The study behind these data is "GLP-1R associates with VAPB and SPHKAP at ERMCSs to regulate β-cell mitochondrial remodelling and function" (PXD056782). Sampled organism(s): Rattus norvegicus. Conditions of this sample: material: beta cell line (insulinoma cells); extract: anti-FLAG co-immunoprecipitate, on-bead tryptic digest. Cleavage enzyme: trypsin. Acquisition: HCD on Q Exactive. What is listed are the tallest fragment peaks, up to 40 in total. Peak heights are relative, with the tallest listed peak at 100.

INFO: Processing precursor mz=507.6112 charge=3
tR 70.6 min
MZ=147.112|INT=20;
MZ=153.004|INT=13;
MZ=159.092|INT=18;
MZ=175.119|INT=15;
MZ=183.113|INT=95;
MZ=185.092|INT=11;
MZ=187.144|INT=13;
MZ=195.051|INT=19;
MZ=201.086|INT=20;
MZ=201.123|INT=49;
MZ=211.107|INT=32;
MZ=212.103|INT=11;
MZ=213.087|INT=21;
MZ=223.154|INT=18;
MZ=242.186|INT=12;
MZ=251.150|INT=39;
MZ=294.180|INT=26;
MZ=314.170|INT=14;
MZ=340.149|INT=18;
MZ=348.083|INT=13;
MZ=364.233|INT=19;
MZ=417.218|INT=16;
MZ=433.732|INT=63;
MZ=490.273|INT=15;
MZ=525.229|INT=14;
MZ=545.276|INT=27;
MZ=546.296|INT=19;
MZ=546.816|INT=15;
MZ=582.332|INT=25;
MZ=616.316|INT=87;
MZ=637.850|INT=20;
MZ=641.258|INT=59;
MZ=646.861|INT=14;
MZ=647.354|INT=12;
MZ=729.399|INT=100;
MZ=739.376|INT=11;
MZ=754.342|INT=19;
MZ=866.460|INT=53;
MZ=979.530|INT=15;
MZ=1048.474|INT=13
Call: EVEALLHLAQQNR
Est. probability: 99%
Modified residues: none; Formula: C65H109N21O21; Theoretical neutral mass: 1519.8107 Da; Cleavages seen: 10 of 12; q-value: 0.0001; Order taken from the database: E1-V2, Q11-N12
Fragment assignments:
MZ=147.112|INT=20 "n/a";
MZ=153.004|INT=13 "n/a";
MZ=159.092|INT=18 "n/a";
MZ=175.119|INT=15 "y1";
MZ=183.113|INT=95 "n/a";
MZ=185.092|INT=11 "n/a";
MZ=187.144|INT=13 "n/a";
MZ=195.051|INT=19 "n/a";
MZ=201.086|INT=20 "EA internal";
MZ=201.123|INT=49 "a2";
MZ=211.107|INT=32 "b2-18";
MZ=212.103|INT=11 "n/a";
MZ=213.087|INT=21 "n/a";
MZ=223.154|INT=18 "LH-28 internal";
MZ=242.186|INT=12 "n/a";
MZ=251.150|INT=39 "LH internal";
MZ=294.180|INT=26 "n/a";
MZ=314.170|INT=14 "EAL internal";
MZ=340.149|INT=18 "b3-18";
MZ=348.083|INT=13 "n/a";
MZ=364.233|INT=19 "LLH internal";
MZ=417.218|INT=16 "y3";
MZ=433.732|INT=63 "y7(2+)";
MZ=490.273|INT=15 "y8(2+)";
MZ=525.229|INT=14 "n/a";
MZ=545.276|INT=27 "y4";
MZ=546.296|INT=19 "n/a";
MZ=546.816|INT=15 "y9(2+)";
MZ=582.332|INT=25 "y10(2+)";
MZ=616.316|INT=87 "y5";
MZ=637.850|INT=20 "y11-18(2+)";
MZ=641.258|INT=59 "n/a";
MZ=646.861|INT=14 "y11(2+)";
MZ=647.354|INT=12 "n/a";
MZ=729.399|INT=100 "y6";
MZ=739.376|INT=11 "n/a";
MZ=754.342|INT=19 "n/a";
MZ=866.460|INT=53 "y7";
MZ=979.530|INT=15 "y8";
MZ=1048.474|INT=13 "n/a"